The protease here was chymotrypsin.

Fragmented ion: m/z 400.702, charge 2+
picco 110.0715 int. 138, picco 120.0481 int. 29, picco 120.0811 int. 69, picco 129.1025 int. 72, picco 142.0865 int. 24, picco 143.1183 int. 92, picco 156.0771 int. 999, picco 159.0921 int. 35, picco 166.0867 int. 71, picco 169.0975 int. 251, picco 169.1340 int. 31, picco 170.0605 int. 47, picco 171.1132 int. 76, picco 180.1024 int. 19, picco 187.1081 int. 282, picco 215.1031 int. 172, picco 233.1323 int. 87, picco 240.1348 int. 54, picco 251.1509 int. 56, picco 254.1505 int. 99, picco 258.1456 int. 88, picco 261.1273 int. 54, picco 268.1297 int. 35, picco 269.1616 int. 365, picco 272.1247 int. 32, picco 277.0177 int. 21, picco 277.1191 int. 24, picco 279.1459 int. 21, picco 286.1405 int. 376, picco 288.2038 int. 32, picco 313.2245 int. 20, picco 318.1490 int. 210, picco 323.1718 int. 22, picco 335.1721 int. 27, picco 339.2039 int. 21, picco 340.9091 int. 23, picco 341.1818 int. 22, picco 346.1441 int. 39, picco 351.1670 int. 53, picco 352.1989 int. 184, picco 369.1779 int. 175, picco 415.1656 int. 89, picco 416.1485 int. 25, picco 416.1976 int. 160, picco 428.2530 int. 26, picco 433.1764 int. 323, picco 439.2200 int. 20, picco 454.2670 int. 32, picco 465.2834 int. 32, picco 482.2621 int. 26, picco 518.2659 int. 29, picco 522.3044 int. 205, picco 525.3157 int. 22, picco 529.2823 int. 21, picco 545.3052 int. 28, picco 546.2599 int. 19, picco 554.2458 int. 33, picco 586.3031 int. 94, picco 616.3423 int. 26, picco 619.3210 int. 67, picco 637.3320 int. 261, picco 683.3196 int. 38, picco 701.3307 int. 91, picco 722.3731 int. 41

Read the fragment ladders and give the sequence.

A neutral mass of 799.389 Da follows from the precursor at m/z 400.702 with charge 2+.

Stepping through the y ions from the C-terminus, beginning from water plus a proton (19.018):
y1 156.0771: +137.0593 = H
y2 269.1616: +113.0845 = L/I
y3 416.1976: +147.0360 = M(+15.99)
y4 529.2823: +113.0847 = L/I
y5 586.3031: +57.0208 = G
y6 701.3307: +115.0276 = D
Last y -> MH+ (whole peptide): 99.07 = V

With a proton (1.007) as the starting point, the b ladder from the N-terminus reads:
b2 215.1031: +214.0958 = a gap that fits D + V (order open)
b3 272.1247: +57.0216 = G

The match is VDGLM[Oxidation]IH (calculated mass 799.390 Da). Caveat: nothing in these steps tells L from I.

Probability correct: 99%
Labelled peaks: imm. H = 110.0715; y1 = 156.0771; a2 = 187.1081; b2 = 215.1031; y2-H2O = 251.1509; y2 = 269.1616; b3 = 272.1247; DGL internal = 286.1405; GLM[Oxidation] internal = 318.1490; y6 2+ = 351.1670; y3-CH4SO = 352.1989; y3 = 416.1976; DGLM[Oxidation] internal = 433.1764; y4-CH4SO = 465.2834; y5-CH4SO = 522.3044; y4 = 529.2823; y5 = 586.3031; y6-CH4SO = 637.3320; y6-H2O = 683.3196; y6 = 701.3307